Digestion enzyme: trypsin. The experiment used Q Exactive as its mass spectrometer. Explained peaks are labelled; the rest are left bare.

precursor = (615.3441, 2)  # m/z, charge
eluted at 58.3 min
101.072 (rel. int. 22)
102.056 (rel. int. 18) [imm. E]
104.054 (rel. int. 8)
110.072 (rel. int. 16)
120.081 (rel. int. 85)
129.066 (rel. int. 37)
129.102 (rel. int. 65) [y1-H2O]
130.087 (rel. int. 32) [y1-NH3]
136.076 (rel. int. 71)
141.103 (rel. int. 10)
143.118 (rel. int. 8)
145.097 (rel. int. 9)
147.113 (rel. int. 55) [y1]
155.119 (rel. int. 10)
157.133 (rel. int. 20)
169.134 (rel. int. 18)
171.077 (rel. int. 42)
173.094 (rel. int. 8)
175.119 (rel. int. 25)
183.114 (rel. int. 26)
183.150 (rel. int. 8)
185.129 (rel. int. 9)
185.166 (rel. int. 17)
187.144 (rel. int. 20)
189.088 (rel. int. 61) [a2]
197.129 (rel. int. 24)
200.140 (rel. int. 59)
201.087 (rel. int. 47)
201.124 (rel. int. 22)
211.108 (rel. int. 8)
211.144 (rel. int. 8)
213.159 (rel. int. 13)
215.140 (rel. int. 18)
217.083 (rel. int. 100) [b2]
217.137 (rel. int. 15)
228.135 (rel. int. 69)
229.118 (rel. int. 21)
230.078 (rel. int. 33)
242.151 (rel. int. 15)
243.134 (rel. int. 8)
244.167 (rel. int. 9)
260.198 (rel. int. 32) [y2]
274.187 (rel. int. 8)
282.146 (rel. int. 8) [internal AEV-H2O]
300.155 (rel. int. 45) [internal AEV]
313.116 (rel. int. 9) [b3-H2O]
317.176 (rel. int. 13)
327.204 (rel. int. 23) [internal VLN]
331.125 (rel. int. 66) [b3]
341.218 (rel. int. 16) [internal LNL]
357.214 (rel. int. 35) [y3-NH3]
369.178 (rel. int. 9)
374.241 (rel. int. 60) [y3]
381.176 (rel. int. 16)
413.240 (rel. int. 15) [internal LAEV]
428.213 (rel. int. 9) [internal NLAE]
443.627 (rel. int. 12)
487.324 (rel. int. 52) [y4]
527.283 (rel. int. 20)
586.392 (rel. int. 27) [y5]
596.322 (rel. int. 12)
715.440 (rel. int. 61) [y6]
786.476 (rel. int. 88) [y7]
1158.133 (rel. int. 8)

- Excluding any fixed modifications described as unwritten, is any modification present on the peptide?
  No reportable modification.

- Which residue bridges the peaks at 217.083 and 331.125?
  The gap amounts to 114.042; the matching residue is asparagine (N) at residue mass 114.043.

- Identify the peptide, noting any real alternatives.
  TDNLAEVLNLK - very high, 99%

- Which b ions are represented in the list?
  b2 and b3.

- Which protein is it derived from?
  Tetratricopeptide repeat protein (HMPREF9195_01584, A0AA87NQ19, Treponema medium), residues 822 to 832.

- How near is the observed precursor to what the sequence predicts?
  Taking 615.3404 as the calculated m/z, the error equals +6.0 ppm.

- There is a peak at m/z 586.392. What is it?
  That peak, m/z 586.392, is y5: the last 5 residues (VLNLK), charge 1+.